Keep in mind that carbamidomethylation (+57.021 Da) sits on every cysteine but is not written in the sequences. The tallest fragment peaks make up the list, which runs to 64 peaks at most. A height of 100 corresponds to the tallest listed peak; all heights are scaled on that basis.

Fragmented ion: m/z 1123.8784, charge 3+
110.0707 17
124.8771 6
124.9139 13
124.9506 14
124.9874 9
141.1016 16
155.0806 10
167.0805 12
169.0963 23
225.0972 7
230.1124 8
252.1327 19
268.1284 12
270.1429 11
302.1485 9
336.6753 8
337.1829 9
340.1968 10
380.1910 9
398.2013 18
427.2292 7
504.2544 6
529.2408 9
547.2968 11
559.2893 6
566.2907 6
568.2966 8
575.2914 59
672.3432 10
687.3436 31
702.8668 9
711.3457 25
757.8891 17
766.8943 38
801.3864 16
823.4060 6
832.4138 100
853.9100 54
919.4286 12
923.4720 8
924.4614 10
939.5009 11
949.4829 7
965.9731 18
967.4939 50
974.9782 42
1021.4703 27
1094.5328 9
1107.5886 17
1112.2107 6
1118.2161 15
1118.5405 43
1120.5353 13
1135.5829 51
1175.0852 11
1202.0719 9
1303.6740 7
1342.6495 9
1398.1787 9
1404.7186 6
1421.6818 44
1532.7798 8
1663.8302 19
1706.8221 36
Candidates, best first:
#1 RPSYAPPPTPAPATQMPSTPGFVGYNPYSHLA (high)
Formula: C155H225N39O44S
Monoisotopic mass: 3368.6288 Da
Mass error: -4.6 ppm
Cleavages seen: 17 of 31
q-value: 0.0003
Neutral mass: 3368.613 Da
Residues whose order the peaks leave open: R1-Y4, P7-T9, P10-A11, P12-A13, P17-S18, P20-F22, G24-Y25, P27-Y28, H30-A32
Interpreted peaks: 832.4138 is b16^2+, 575.2914 is b5, 853.9100 is y16^2+, 1135.5829 is b11, 967.4939 is b9, 1421.6818 is y13, 974.9782 is b19^2+, 766.8943 is b15^2+, 1706.8221 is y16, 687.3436 is y6, 1021.4703 is y9, 711.3457 is y13^2+, 169.0963 is AP internal, 252.1327 is TPA-H2O internal, 1663.8302 is b16, 398.2013 is PATQ internal, 965.9731 is b19-H2O^2+, 110.0707 is immonium H, 1107.5886 is a11, 757.8891 is b15-H2O^2+, 141.1016 is AP-CO internal, 801.3864 is y7, 1120.5353 is y10, 919.4286 is y17^2+, 1175.0852 is b23^2+, 547.2968 is a5, 939.5009 is a9, 270.1429 is TPA internal, 672.3432 is b6, 340.1968 is y3, 924.4614 is b18^2+, 155.0806 is PG internal, 1398.1787 is y27^2+, 702.8668 is b14^2+, 302.1485 is PGF internal, 1202.0719 is y23^2+, 529.2408 is PATQM internal, 336.6753 is b6^2+, 230.1124 is TQ internal, 568.2966 is b11^2+, 1532.7798 is b15, 427.2292 is y4, 225.0972 is SH internal, 949.4829 is b9-H2O, 1303.6740 is b13, 823.4060 is b16-H2O^2+, 504.2544 is b4, 559.2893 is b11-H2O^2+, 1404.7186 is b14, 566.2907 is PAPATQ internal

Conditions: Taxonomy: Homo sapiens. Sample conditions: strain: Expi293F; material: purified recombinant PBAF complex bound to acetylated nucleosome; treatment: DSS cross-linking with ADP-BeF3. For digestion, trypsin was used. The spectra come from Q Exactive, and fragmentation was by HCD.